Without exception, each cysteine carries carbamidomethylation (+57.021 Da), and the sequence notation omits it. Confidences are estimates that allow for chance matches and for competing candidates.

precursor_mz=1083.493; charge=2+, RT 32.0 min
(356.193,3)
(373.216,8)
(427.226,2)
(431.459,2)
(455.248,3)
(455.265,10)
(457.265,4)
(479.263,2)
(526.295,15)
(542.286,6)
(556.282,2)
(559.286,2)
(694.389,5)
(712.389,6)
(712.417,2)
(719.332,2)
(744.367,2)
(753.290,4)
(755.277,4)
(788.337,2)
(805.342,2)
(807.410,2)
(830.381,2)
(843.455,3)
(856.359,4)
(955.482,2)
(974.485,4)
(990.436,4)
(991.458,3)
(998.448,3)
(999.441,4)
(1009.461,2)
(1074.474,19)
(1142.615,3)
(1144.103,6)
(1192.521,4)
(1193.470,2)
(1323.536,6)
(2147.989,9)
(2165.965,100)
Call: AVAGGVASVMMN[Deamidated]SGQSCNAPTR (toss-up); alternatively AVAGGVASVMMNSGQSCN[Deamidated]APTR (toss-up)
Positional isomers that this scan does not fully resolve.
Protein match: Aldehyde dehydrogenase (CCNA_00424, A0A0H3C6U9)
Residues: 263-284
Species: Caulobacter vibrioides
Precursor neutral mass: 2164.971 Da
Marked peaks for the first candidate: 373.216 [y3], 990.436 [y9], 1192.521 [y11], 1323.536 [y12], 856.359 [y16++], 998.448 [y20++], 356.193 [b5], 455.265 [b6], 526.295 [b7], 712.389 [b9], 843.455 [b10], 974.485 [b11], 427.226 [y4-NH3], 788.337 [y7-NH3], 694.389 [b9-H2O], 1074.474 [p-H2O++], 2165.965 [p]

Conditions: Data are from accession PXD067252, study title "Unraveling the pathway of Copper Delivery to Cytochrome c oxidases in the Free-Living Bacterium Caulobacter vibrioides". In terms of species, the sample is from Caulobacter vibrioides NA1000. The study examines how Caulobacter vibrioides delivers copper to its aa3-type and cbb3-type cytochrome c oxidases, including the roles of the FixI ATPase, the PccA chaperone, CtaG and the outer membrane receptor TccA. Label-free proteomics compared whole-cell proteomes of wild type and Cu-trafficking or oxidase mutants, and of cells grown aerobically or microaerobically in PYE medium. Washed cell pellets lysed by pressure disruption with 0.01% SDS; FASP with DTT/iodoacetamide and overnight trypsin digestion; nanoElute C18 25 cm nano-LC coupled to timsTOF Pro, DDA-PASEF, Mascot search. Proteolysis was carried out with trypsin. Spectrometer: timsTOF Pro.